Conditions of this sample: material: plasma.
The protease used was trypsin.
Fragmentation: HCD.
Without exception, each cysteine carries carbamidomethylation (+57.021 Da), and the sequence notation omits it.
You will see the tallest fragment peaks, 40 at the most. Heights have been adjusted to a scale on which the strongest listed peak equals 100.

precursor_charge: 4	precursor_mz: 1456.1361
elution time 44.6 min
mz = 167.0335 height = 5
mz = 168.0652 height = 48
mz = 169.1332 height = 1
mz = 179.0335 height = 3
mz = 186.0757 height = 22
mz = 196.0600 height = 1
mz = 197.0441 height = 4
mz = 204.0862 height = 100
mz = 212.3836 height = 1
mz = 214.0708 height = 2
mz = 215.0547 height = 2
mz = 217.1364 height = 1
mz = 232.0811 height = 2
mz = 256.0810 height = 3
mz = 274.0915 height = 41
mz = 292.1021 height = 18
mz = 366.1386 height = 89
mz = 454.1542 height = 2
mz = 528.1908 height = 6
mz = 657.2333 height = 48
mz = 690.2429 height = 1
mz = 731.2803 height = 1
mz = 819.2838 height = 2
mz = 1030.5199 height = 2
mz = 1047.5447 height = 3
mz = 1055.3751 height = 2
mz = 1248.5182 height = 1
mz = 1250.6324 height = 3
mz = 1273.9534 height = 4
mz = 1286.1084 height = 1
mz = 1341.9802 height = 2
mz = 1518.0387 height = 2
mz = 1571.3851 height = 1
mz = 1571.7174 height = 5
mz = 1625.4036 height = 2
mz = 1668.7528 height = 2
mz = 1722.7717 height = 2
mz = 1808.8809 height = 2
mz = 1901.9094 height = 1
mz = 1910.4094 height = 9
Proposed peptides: not identified